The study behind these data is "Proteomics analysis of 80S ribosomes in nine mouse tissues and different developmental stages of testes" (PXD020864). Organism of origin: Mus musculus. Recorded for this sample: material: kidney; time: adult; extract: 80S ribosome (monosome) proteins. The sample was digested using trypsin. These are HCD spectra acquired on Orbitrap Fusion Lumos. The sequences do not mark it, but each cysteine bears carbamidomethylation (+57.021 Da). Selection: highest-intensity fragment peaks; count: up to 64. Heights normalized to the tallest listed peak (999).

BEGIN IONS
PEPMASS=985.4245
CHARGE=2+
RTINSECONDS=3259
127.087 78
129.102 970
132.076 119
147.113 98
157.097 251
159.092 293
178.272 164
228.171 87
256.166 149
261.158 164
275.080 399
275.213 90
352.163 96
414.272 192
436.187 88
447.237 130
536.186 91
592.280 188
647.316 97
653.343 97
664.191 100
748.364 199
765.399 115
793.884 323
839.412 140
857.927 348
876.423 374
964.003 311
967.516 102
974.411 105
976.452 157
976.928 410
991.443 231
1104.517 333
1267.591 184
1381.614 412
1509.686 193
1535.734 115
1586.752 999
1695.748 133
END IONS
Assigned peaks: y1-18 at 129.102, y1 at 147.113, W immonium at 159.092, b2 at 275.080, y3 at 436.187, y4 at 592.280, y6 at 876.423, y7-17 at 974.411, parent-17^2 at 976.928, y7 at 991.443, y8 at 1104.517, y9 at 1267.591, y10 at 1381.614, y11 at 1509.686, y12 at 1695.748
Putative peptide: NCWQNYLDFHRCEK (almost certain, 99%)
Mods: only the fixed ones
Theoretical neutral mass: 1968.8359 Da
Mass error: -0.8 ppm
Cleavages seen: 10 of 13
Protein: Cytochrome c oxidase subunit 6B1 (Cox6b1, P56391)
Taxon: Mus musculus
Observed mass: 1968.834 Da
Stretches of unproven order: N1-C2, F9-H10, C12-E13